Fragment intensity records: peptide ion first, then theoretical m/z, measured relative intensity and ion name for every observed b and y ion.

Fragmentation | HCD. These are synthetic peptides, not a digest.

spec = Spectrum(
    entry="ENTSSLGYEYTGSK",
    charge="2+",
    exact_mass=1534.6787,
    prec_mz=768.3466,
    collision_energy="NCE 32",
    mass=[147.11, 234.14, 244.09, 291.17, 345.14, 392.21, 555.28, 684.32, 847.38, 852.37, 904.40, 1017.49, 1104.52, 1191.55, 1292.60],
    h=[0.14, 0.07, 0.20, 0.22, 0.07, 0.36, 0.31, 0.24, 0.21, 0.01, 1.00, 0.35, 0.37, 0.25, 0.14],
    annotation=["y1+", "y2+", "b2+", "y3+", "b3+", "y4+", "y5+", "y6+", "y7+", "b8+", "y8+", "y9+", "y10+", "y11+", "y12+"]
)

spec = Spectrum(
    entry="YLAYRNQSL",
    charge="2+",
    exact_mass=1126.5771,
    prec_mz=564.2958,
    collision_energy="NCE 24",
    mass=[132.10, 219.13, 277.15, 348.19, 426.22, 455.23, 482.76, 498.75, 617.34, 667.36, 780.40, 781.40, 851.44, 909.46, 964.52, 996.49],
    h=[0.02, 0.09, 0.43, 0.11, 0.04, 0.04, 0.03, 0.10, 0.07, 0.03, 0.22, 0.08, 1.00, 0.10, 0.08, 0.03],
    annotation=["y1+", "y2+", "b2+", "b3+", "y7++", "b7++", "y8++", "b8++", "y5+", "b5+", "y6+", "b6+", "y7+", "b7+", "y8+", "b8+"]
)

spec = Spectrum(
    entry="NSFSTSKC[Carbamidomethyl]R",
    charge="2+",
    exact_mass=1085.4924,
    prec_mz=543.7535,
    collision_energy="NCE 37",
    mass=[175.12, 202.08, 275.64, 326.17, 335.15, 349.15, 369.68, 443.22, 463.24, 486.73, 550.28, 651.32, 738.36, 885.42, 972.46],
    h=[0.13, 0.30, 0.02, 0.06, 0.10, 0.12, 0.16, 0.11, 0.11, 0.10, 0.27, 0.37, 1.00, 0.43, 0.06],
    annotation=["y1+", "b2+", "y4++", "y5++", "y2+", "b3+", "y6++", "y7++", "y3+", "y8++", "y4+", "y5+", "y6+", "y7+", "y8+"]
)

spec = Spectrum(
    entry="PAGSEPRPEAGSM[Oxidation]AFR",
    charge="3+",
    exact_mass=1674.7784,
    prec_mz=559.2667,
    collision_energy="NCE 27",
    mass=[169.10, 175.12, 226.12, 313.15, 348.18, 442.19, 461.22, 617.80, 682.32, 725.84, 754.35, 755.35, 789.87, 981.45],
    h=[0.16, 0.01, 0.04, 0.02, 0.02, 0.10, 0.01, 0.54, 0.05, 0.07, 1.00, 0.04, 0.83, 0.02],
    annotation=["b2+", "y1+", "b3+", "b4+", "b7++", "b5+", "b9++", "y11++", "y12++", "y13++", "y14++", "y7+", "y15++", "y9+"]
)

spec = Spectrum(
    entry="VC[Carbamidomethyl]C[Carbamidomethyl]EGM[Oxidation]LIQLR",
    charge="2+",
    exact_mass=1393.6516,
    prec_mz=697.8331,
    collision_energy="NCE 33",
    mass=[175.12, 260.11, 288.20, 416.26, 420.14, 529.35, 549.18, 568.28, 642.43, 648.30, 753.24, 789.47, 846.49, 866.32, 975.53, 1135.56, 1295.59],
    h=[0.43, 0.93, 0.37, 1.00, 0.16, 0.51, 0.04, 0.13, 0.48, 0.33, 0.05, 0.16, 0.82, 0.04, 0.59, 0.95, 0.06],
    annotation=["y1+", "b2+", "y2+", "y3+", "b3+", "y4+", "b4+", "y9++", "y5+", "y10++", "b6+", "y6+", "y7+", "b7+", "y8+", "y9+", "y10+"]
)

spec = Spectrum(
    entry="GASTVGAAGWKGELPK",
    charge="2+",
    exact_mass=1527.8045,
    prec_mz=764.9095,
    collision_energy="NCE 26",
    mass=[129.07, 147.11, 216.10, 244.17, 317.15, 357.25, 416.21, 473.24, 528.80, 543.31, 544.27, 557.31, 606.84, 615.31, 657.36, 671.41, 672.33, 691.86, 700.88, 736.40, 857.49, 858.41, 914.51, 985.55, 1056.58, 1113.61, 1172.57, 1212.67, 1285.65, 1313.72],
    h=[0.01, 0.03, 0.03, 0.65, 0.09, 0.14, 0.12, 0.01, 0.05, 0.14, 0.04, 0.26, 0.18, 0.05, 0.17, 0.07, 0.01, 0.04, 0.25, 0.03, 0.09, 0.01, 0.43, 0.40, 0.20, 1.00, 0.13, 0.19, 0.41, 0.03],
    annotation=["b2+", "y1+", "b3+", "y2+", "b4+", "y3+", "b5+", "b6+", "y10++", "y5+", "b7+", "y11++", "y12++", "b8+", "y13++", "y6+", "b9+", "b15++", "y14++", "y15++", "y7+", "b10+", "y8+", "y9+", "y10+", "y11+", "b13+", "y12+", "b14+", "y13+"]
)